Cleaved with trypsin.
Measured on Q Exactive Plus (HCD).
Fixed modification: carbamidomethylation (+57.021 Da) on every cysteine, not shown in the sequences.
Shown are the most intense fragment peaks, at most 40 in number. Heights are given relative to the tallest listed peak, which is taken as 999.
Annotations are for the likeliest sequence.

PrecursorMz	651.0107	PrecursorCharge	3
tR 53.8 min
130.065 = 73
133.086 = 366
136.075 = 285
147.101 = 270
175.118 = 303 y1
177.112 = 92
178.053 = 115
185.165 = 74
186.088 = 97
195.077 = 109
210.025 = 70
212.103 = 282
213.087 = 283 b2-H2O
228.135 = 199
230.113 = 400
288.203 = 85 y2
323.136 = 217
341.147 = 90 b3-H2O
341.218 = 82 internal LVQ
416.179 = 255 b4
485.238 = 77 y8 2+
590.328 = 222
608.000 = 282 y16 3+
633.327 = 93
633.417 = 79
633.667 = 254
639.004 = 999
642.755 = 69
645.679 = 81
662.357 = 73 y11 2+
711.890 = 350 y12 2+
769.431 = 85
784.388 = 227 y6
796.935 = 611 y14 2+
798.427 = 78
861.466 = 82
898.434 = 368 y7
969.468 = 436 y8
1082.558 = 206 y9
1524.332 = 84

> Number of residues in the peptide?
17 amino acid residues.

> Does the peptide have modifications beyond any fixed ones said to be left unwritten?
The answer is yes: acetylation on the N-terminus.

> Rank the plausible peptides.
1) (ac)-STQGLVQLLANAQCHLR	confident, 99%